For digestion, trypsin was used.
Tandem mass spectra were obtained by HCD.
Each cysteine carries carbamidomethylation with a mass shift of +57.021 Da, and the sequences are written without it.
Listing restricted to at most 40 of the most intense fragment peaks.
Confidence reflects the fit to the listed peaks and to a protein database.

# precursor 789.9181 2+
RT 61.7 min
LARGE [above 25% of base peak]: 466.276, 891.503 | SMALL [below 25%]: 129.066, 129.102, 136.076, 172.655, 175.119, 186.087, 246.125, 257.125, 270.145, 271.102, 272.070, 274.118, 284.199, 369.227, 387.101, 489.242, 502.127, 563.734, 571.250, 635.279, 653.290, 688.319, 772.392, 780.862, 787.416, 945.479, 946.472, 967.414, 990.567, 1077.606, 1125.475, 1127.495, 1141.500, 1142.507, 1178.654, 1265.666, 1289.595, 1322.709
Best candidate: ANAGSTSVPTNIPPPR
Confidence: 0.99
PTMs: none; Precursor mass error: +3.5 ppm; Backbone bonds with an ion: 10 of 15; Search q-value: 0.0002; Observed mass: 1577.822 Da; Residues whose order the peaks leave open: A1-N2, P9-I12
Peak identities:
  891.503 y8
  466.276 y4
  186.087 b2
  175.119 y1
  1077.606 y10
  1178.654 y11
  1322.709 y13
  990.567 y9
  571.250 b7-H2O
  257.125 b3
  369.227 y3
  1265.666 y12
  129.066 AG internal
  688.319 b8